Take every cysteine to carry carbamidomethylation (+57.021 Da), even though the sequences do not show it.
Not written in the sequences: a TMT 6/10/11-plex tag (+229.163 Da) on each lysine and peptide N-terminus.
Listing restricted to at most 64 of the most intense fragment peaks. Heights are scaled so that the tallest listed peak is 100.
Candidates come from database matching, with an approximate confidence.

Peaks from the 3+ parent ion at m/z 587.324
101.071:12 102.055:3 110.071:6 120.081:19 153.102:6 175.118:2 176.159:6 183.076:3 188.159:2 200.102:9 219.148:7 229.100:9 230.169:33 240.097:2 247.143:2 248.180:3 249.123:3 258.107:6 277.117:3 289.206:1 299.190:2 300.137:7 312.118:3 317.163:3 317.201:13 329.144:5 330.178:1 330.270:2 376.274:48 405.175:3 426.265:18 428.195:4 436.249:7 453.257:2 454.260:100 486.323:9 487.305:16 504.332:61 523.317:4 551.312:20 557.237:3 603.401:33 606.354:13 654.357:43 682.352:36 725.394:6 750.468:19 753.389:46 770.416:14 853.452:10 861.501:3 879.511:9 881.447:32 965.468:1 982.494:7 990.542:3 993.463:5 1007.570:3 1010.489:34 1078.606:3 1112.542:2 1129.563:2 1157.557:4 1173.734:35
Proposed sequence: SHPMAQEFVQK
Confidence: confident
Close rivals: none
Molecular formula: C73[13C]8H128N18[15N]2O21S | Calculated monoisotopic mass: 1758.9493 Da | Intensity explained: 88% | Protein match: MMS19 nucleotide excision repair protein (NEMVEDRAFT_v1g212030, A7SGP8) | Precursor neutral mass: 1758.950 Da
Identified fragments: {"101.071": "imm(Q)", "102.055": "imm(E)", "110.071": "imm(H)", "120.081": "imm(F)", "200.102": "int AQ", "219.148": "int FV-CO", "229.100": "int PM", "230.169": "cleaved tag", "240.097": "int QE-H2O", "247.143": "int FV", "249.123": "int EF-CO", "258.107": "int QE", "277.117": "int EF", "289.206": "a1", "300.137": "int PMA", "317.201": "b1", "329.144": "int AQE", "376.274": "y1", "405.175": "int QEF", "426.265": "a2", "428.195": "int PMAQ", "436.249": "b2-H2O", "454.260": "b2", "486.323": "y2-H2O", "487.305": "y2-NH3", "504.332": "y2", "523.317": "a3", "551.312": "b3", "557.237": "int PMAQE", "603.401": "y3", "654.357": "a4", "682.352": "b4", "725.394": "a5", "750.468": "y4", "753.389": "b5", "853.452": "a6", "861.501": "y5-H2O", "879.511": "y5", "881.447": "b6", "982.494": "a7", "990.542": "y6-NH3", "993.463": "b7-NH3", "1007.570": "y6", "1010.489": "b7", "1078.606": "y7", "1129.563": "a8", "1157.557": "b8"}

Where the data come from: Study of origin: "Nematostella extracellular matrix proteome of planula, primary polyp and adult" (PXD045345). Species of origin: Nematostella vectensis. Sample conditions: material: decellularized mesoglea (extracellular matrix). The digestion used trypsin. Data acquired on Q Exactive.